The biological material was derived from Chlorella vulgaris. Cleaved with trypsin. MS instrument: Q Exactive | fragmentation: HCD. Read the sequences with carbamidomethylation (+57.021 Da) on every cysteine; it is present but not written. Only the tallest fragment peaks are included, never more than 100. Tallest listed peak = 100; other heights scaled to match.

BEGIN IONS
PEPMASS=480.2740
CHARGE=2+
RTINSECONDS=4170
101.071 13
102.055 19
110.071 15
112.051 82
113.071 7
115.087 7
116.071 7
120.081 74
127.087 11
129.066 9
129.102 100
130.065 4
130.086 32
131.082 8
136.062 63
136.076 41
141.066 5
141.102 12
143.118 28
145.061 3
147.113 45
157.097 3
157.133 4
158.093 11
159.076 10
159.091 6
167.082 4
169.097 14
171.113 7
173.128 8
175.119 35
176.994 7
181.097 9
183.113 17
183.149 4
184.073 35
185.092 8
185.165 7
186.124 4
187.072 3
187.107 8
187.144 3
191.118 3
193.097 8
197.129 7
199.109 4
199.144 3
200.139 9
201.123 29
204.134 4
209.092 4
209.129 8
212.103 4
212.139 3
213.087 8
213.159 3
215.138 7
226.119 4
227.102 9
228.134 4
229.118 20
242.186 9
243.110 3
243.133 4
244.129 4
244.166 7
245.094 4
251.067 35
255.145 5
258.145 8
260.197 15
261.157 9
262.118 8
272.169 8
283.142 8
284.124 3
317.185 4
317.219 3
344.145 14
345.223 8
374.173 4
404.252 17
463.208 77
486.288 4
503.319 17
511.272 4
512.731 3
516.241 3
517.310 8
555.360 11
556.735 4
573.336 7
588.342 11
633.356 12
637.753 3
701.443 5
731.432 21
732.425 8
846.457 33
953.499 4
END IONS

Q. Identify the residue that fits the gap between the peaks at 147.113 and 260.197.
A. A residue mass of 113.084, that of leucine or isoleucine (L/I), matches the observed gap of 113.084.

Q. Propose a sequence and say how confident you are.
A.
* IDDIVSGLK, probability 99%

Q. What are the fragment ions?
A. 129.102 y(1)-H2O | 130.086 y(1)-NH3 | 147.113 y(1) | 201.123 a(2) | 229.118 b(2) | 242.186 y(2)-H2O | 260.197 y(2) | 317.219 y(3) | 344.145 b(3) | 404.252 y(4) | 486.288 y(5)-NH3 | 503.319 y(5) | 731.432 y(7) | 846.457 y(8)

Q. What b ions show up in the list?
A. b2 and b3.

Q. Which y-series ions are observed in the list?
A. y1, y2, y3, y4, y5, y7 and y8.